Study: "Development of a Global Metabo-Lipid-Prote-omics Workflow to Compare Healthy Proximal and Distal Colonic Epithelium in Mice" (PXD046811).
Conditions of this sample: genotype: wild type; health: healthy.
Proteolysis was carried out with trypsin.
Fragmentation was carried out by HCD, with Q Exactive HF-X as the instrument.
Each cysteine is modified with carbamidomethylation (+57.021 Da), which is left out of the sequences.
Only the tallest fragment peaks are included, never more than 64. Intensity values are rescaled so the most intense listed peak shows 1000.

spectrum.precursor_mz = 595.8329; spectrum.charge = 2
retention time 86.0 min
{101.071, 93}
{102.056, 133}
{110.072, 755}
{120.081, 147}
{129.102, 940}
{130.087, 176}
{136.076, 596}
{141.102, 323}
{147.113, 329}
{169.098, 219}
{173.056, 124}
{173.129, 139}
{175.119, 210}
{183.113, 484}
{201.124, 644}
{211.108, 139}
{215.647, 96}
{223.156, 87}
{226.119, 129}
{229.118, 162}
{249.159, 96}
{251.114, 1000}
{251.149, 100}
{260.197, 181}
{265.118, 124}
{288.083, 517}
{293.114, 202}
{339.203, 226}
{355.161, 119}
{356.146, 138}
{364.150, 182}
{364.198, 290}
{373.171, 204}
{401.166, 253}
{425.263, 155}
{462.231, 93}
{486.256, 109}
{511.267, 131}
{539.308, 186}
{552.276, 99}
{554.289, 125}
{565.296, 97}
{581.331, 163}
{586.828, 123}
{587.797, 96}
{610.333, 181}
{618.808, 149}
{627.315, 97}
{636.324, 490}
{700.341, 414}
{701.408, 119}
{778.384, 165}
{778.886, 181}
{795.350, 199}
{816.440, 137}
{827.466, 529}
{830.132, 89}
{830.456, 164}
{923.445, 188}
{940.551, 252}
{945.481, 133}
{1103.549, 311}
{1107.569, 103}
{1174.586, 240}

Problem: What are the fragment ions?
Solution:
- y1 +K, 147.113
- y2 +L, 260.197
- y5 +YGT, 581.331
- y7 +FV, 827.466
- y8 +I, 940.551
- y9++ +H, 539.308
- b2 +(ac)-AH, 251.114
- b3 +I, 364.198
- b4 +F, 511.267
- b5 +V, 610.333
- y1-H2O, 129.102
- y1-NH3, 130.087
- precursor-H2O++, 586.828
- imm. H, 110.072
- imm. F, 120.081
- imm. Y, 136.076

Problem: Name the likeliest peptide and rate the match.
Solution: (ac)-AHIFVYGTLK [0.99]
Further peaks fit a co-eluting peptide: GDDLLPAGTEDYIHIR (3+, m/z 595.63): b2 173.056, y1 175.119, b3 288.083, b4 401.166, y3 425.263, y5 701.408, y6 816.440, y7 945.481, y9 1103.549, y10 1174.586